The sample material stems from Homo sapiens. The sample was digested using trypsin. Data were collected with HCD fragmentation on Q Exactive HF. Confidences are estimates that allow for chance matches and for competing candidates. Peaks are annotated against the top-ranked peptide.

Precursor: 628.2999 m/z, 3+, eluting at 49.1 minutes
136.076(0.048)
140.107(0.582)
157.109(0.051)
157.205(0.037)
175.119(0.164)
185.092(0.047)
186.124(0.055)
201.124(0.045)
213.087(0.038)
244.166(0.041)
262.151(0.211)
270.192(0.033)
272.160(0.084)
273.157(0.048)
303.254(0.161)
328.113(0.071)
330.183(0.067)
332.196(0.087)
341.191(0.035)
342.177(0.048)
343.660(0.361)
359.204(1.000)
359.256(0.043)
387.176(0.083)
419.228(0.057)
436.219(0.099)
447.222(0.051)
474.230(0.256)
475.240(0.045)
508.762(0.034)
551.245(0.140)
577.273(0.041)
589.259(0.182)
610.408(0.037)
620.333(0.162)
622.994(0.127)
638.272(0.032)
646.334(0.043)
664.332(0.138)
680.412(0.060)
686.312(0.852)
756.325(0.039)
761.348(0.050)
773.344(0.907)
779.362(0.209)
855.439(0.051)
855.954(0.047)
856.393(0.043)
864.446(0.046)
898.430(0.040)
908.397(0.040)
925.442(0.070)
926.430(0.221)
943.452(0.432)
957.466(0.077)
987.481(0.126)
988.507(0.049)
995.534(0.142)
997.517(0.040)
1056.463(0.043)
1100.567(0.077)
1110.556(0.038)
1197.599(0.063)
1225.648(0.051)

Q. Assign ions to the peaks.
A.
| m/z | ion |
|---|---|
| 175.119 | y1 |
| 262.151 | y2 |
| 359.204 | y3 |
| 474.230 | y4 |
| 589.259 | y5 |
| 686.312 | y6 |
| 343.660 | y6^2 |
| 773.344 | y7 |
| 387.176 | y7^2 |
| 957.466 | y8 |
| 898.430 | y15^2 |
| 273.157 | b3 |
| 436.219 | b4 |
| 551.245 | b5 |
| 664.332 | b6 |
| 779.362 | b7 |
| 926.430 | b8 |
| 1110.556 | b9 |
| 157.109 | y1-H2O |
| 341.191 | y3-H2O |
| 342.177 | y3-NH3 |
| 756.325 | y7-NH3 |
| 761.348 | b7-H2O |
| 185.092 | int(SP) |
| 186.124 | int(GK) |
| 213.087 | int(PD) |
| 244.166 | int(K(+56.03)S-CO) |
| 272.160 | int(K(+56.03)S) |
| 328.113 | int(PDD) |
| 332.196 | int(FK(+56.03)) |
| 419.228 | int(FK(+56.03)S) |
| 447.222 | int(DFK(+56.03)) |
| 136.076 | Y immonium |

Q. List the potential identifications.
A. SGKYDLDFK(+56.03)SPDDPSR
ID confidence: probable, 90%

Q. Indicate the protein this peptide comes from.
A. Alpha-enolase (ENO1, P06733), residues 254 to 269.

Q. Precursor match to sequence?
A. Theoretical m/z 628.2988; mass error +1.8 ppm.

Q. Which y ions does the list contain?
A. y1, y2, y3, y4, y5, y6, y7, y8 and y15.